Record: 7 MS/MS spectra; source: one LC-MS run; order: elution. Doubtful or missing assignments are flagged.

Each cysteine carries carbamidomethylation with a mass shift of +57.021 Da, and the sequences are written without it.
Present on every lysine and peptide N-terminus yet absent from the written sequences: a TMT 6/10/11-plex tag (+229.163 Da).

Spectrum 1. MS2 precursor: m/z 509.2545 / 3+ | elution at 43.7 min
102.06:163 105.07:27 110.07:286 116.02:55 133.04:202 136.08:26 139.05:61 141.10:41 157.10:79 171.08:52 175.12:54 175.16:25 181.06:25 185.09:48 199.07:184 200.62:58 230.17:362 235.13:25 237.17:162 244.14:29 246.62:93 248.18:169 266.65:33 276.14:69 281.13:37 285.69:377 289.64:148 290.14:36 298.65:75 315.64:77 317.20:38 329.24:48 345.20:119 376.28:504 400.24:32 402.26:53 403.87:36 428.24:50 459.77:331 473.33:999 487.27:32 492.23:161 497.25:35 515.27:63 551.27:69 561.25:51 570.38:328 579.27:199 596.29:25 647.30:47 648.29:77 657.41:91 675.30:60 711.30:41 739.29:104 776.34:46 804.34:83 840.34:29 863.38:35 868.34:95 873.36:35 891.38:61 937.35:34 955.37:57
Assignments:
| m/z | ion |
|---|---|
| 376.28 | y1 |
| 473.33 | y2 |
| 237.17 | y2++ |
| 570.38 | y3 |
| 285.69 | y3++ |
| 657.41 | y4 |
| 345.20 | b1 |
| 492.23 | b2 |
| 579.27 | b3 |
| 739.29 | b4 |
| 868.34 | b5 |
| 955.37 | b6 |
| 428.24 | b2-CH4SO |
| 515.27 | b3-CH4SO |
| 561.25 | b3-H2O |
| 675.30 | b4-CH4SO |
| 804.34 | b5-CH4SO |
| 891.38 | b6-CH4SO |
| 937.35 | b6-H2O |
| 317.20 | a1 |
| 551.27 | a3 |
| 711.30 | a4 |
| 840.34 | a5 |
| 157.10 | int SP-CO |
| 185.09 | int SP |
| 102.06 | imm. E |
| 133.04 | imm. C(cam) |
| 230.17 | intact tag |
Likeliest peptide: DM[Oxidation]SCESPPK as its M+1 isotope (0.99)
Backbone bonds with an ion: 8 of 8; Measured neutral mass: 1524.742 Da (M+1 peak)

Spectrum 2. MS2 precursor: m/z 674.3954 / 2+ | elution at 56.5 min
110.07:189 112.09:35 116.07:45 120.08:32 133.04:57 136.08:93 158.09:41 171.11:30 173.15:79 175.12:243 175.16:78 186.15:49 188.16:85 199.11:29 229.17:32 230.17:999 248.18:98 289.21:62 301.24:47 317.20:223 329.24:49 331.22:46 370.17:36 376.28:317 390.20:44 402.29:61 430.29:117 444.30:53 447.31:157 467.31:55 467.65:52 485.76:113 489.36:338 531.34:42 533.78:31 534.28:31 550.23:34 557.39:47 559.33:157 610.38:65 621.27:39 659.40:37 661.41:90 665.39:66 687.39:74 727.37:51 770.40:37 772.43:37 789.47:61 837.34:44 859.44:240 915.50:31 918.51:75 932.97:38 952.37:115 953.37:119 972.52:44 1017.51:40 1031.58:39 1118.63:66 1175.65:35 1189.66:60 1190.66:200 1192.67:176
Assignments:
| m/z | ion |
|---|---|
| 376.28 | y1 |
| 489.36 | y2 |
| 661.41 | y4 |
| 789.47 | y5 |
| 918.51 | y6 |
| 317.20 | b1 |
| 430.29 | b2 |
| 559.33 | b3 |
| 687.39 | b4 |
| 859.44 | b6 |
| 972.52 | b7 |
| 289.21 | a1 |
| 402.29 | a2 |
| 531.34 | a3 |
| 659.40 | a4 |
| 665.39 | prec-H2O++ |
| 230.17 | intact tag |
Likeliest peptide: SIEQGDLK (0.99)
Backbone bonds with an ion: 6 of 7; Measured neutral mass: 1346.776 Da

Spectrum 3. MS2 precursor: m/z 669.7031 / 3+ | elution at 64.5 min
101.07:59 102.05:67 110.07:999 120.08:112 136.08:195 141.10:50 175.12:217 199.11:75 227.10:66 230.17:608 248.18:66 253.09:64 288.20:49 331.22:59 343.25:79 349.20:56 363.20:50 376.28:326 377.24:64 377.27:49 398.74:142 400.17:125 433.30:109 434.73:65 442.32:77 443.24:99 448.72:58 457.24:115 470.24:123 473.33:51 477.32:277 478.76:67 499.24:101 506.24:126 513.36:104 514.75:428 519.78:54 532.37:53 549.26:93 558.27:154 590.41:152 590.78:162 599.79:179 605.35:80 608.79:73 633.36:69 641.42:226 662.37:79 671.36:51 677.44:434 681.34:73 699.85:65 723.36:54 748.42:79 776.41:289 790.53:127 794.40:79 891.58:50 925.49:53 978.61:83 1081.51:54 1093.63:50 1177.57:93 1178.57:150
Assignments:
| m/z | ion |
|---|---|
| 376.28 | y1 |
| 477.32 | y2 |
| 590.41 | y3 |
| 677.44 | y4 |
| 790.53 | y5 |
| 891.58 | y6 |
| 978.61 | y7 |
| 1093.63 | y8 |
| 377.24 | b1 |
| 605.35 | b3 |
| 662.37 | b4 |
| 776.41 | b5 |
| 457.24 | b6++ |
| 514.75 | b7++ |
| 558.27 | b8++ |
| 608.79 | b9++ |
| 448.72 | b6-NH3++ |
| 506.24 | b7-NH3++ |
| 549.26 | b8-H2O++ |
| 599.79 | b9-H2O++ |
| 699.85 | b11-H2O++ |
| 748.42 | a5 |
| 253.09 | int HD |
| 102.05 | imm. E |
| 110.07 | imm. H |
| 120.08 | imm. F |
| 230.17 | intact tag |
Likeliest peptide: FVEGNHDSTISLTK as its M+1 isotope (0.99)
Backbone bonds with an ion: 12 of 13; Measured neutral mass: 2006.087 Da (M+1 peak)

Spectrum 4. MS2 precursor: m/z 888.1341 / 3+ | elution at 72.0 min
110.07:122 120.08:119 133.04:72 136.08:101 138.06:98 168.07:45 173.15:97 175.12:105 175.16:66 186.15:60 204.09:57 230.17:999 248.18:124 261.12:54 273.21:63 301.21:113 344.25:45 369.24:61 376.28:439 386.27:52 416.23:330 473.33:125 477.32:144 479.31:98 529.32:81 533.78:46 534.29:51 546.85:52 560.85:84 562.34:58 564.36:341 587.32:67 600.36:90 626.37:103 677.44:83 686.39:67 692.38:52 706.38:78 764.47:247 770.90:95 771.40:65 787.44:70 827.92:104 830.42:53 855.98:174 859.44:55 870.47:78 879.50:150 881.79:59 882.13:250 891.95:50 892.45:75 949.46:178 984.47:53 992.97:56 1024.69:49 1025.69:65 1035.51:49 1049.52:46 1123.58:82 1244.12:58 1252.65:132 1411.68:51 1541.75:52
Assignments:
| m/z | ion |
|---|---|
| 376.28 | y1 |
| 477.32 | y2 |
| 564.36 | y3 |
| 677.44 | y4 |
| 764.47 | y5 |
| 879.50 | y6 |
| 1123.58 | y15++ |
| 301.21 | b1 |
| 416.23 | b2 |
| 529.32 | b3 |
| 600.36 | b4 |
| 479.31 | b5++ |
| 560.85 | b6++ |
| 626.37 | b7++ |
| 706.38 | b8++ |
| 770.90 | b9++ |
| 827.92 | b10++ |
| 891.95 | b11++ |
| 949.46 | b12++ |
| 992.97 | b13++ |
| 1049.52 | b14++ |
| 984.47 | b13-NH3++ |
| 273.21 | a1 |
| 881.79 | prec-H2O+++ |
| 882.13 | prec-NH3+++ |
| 133.04 | imm. C(cam) |
| 136.08 | imm. Y |
| 230.17 | intact tag |
| 892.45 | b11++ M+1 |
Likeliest peptide: ADLAKYMCENQDSISTK as its M+1 isotope (0.99)
Backbone bonds with an ion: 16 of 16; Measured neutral mass: 2661.380 Da (M+1 peak)

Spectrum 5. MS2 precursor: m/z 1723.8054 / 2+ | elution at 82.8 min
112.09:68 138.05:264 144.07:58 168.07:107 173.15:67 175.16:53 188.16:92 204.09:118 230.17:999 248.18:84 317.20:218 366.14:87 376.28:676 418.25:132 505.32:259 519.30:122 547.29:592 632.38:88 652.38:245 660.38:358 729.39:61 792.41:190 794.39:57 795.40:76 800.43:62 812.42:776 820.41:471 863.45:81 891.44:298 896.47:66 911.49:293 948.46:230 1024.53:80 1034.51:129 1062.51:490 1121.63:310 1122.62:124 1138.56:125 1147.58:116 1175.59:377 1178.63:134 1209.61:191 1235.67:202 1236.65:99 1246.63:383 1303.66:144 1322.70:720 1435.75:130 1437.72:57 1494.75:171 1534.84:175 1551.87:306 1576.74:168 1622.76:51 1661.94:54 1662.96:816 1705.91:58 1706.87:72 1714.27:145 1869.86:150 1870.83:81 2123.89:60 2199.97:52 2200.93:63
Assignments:
| m/z | ion |
|---|---|
| 376.28 | y1 |
| 505.32 | y2 |
| 652.38 | y3 |
| 812.42 | y4 |
| 911.49 | y5 |
| 1121.63 | y7 |
| 1178.63 | y8 |
| 1235.67 | y9 |
| 1322.70 | y10 |
| 1437.72 | y11 |
| 1494.75 | y12 |
| 1869.86 | y15 |
| 2199.97 | y19 |
| 317.20 | b1 |
| 418.25 | b2 |
| 547.29 | b3 |
| 660.38 | b4 |
| 820.41 | b5 |
| 891.44 | b6 |
| 948.46 | b7 |
| 1062.51 | b8 |
| 1175.59 | b9 |
| 1246.63 | b10 |
| 1303.66 | b11 |
| 1576.74 | b14 |
| 2123.89 | b19 |
| 794.39 | y4-H2O |
| 795.40 | y4-NH3 |
| 519.30 | a3 |
| 632.38 | a4 |
| 792.41 | a5 |
| 863.45 | a6 |
| 1034.51 | a8 |
| 230.17 | intact tag |
Likeliest peptide: STELCAGNLAGGTDSCQGDSGGPLVCFEK as its M+1 isotope (0.99)
Backbone bonds with an ion: 23 of 28; Measured neutral mass: 3445.596 Da (M+1 peak)

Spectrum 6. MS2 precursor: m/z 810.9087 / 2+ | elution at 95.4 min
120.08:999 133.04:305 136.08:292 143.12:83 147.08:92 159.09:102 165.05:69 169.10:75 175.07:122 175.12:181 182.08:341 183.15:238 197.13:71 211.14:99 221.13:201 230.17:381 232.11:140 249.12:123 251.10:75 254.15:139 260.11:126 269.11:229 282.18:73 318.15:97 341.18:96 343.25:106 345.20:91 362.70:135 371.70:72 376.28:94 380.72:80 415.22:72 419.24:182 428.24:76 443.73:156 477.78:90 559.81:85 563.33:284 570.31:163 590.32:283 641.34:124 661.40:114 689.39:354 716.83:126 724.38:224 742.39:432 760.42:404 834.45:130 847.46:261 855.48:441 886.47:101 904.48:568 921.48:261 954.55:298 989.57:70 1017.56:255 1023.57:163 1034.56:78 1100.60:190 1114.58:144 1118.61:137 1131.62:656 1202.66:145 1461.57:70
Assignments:
| m/z | ion |
|---|---|
| 182.08 | y1 |
| 269.11 | y2 |
| 343.25 | b1 |
| 590.32 | b3 |
| 689.39 | b4 |
| 760.42 | b5 |
| 847.46 | b6 |
| 904.48 | b7 |
| 1017.56 | b8 |
| 1118.61 | b9 |
| 251.10 | y2-H2O |
| 886.47 | b7-H2O |
| 1100.60 | b9-H2O |
| 989.57 | a8 |
| 120.08 | imm. F |
| 133.04 | imm. C(cam) |
| 136.08 | imm. Y |
| 230.17 | intact tag |
Likeliest peptide: LSCVASGLTFSSY (0.99)
Backbone bonds with an ion: 10 of 12; Measured neutral mass: 1619.803 Da

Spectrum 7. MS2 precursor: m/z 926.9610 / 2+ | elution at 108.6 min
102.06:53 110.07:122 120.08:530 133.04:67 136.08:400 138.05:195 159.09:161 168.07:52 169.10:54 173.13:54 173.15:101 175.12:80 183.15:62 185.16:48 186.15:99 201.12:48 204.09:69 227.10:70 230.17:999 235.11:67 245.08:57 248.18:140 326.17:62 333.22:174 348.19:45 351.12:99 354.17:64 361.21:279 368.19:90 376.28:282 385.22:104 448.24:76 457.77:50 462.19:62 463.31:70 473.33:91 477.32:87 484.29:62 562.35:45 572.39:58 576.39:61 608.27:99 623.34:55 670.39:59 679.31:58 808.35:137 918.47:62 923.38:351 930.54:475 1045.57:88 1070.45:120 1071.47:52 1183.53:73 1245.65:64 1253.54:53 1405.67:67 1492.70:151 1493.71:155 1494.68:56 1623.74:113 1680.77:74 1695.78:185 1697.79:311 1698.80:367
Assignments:
| m/z | ion |
|---|---|
| 175.12 | y1 |
| 385.22 | y3 |
| 484.29 | y4 |
| 670.39 | y6 |
| 930.54 | y8 |
| 1045.57 | y9 |
| 1245.65 | y11 |
| 623.34 | y11++ |
| 1405.67 | y12 |
| 1492.70 | y13 |
| 361.21 | b1 |
| 448.24 | b2 |
| 608.27 | b3 |
| 679.31 | b4 |
| 808.35 | b5 |
| 923.38 | b6 |
| 1070.45 | b7 |
| 1183.53 | b8 |
| 368.19 | y3-NH3 |
| 333.22 | a1 |
| 348.19 | int FLS |
| 102.06 | imm. E |
| 120.08 | imm. F |
| 133.04 | imm. C(cam) |
| 230.17 | intact tag |
| 1493.71 | y13 M+1 |
Likeliest peptide: MSCAEDFLSVVLN[Ammonia-loss]R (0.75)
Measured neutral mass: 1851.907 Da

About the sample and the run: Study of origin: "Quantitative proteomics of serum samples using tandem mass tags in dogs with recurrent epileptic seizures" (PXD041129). Sample origin: Canis lupus. Serum proteomes of dogs were compared across four groups: healthy controls, idiopathic epilepsy with antiepileptic medication, idiopathic epilepsy without medication, and structural epilepsy. Samples were labeled with TMT six-plex and pooled with an internal standard. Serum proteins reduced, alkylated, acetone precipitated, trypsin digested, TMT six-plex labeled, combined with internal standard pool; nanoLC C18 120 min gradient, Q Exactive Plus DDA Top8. Experimental condition: material: serum. The protease used was trypsin.